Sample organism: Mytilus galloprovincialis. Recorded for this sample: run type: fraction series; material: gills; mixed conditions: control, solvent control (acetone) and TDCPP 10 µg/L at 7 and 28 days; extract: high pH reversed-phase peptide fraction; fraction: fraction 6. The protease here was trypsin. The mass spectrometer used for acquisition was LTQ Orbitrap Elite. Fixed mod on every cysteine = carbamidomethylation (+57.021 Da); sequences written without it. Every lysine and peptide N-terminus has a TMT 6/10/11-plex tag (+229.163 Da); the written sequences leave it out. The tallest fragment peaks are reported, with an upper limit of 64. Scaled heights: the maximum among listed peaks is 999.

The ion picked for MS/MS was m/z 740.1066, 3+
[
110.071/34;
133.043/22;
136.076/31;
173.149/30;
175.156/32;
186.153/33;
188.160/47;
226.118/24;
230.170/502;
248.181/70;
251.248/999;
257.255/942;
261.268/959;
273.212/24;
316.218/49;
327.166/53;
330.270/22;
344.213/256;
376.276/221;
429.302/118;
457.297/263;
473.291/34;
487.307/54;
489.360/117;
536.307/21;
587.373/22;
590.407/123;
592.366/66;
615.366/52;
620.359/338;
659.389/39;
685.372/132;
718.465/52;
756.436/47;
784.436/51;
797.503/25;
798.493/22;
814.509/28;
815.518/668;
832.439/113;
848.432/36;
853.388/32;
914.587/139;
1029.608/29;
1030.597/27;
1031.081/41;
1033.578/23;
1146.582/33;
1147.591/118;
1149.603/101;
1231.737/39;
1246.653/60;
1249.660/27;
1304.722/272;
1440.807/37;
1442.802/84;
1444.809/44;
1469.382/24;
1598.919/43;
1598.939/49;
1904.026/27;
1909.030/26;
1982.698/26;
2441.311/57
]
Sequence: NLYPDKDVPQTLK
ID confidence: 99%
Alternatives: none found
Modified residues: only the fixed ones
Calculated mass: 2217.2978 Da
Intensity explained: 45%
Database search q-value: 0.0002
Source protein: Eukaryotic translation initiation factor 3 subunit E (MGAL_10B018328, A0A8B6E095)
Protein positions: 60-72
Neutral mass: 2217.298 Da
Stretches of unproven order: P4-D5
What each peak is: 376.276 y1+, 489.360 y2+, 590.407 y3+, 718.465 y4+, 815.518 y5+, 914.587 y6+, 1029.608 y7+, 1598.939 y10+, 344.213 b1+, 457.297 b2+, 620.359 b3+, 832.439 b5+, 1304.722 b7+, 797.503 y5-H2O+, 798.493 y5-NH3+, 316.218 a1+, 429.302 a2+, 592.366 a3+, 327.166 PQT internal, 685.372 PDKD internal, 784.436 PDKDV internal, 136.076 imm Y, 230.170 tag ion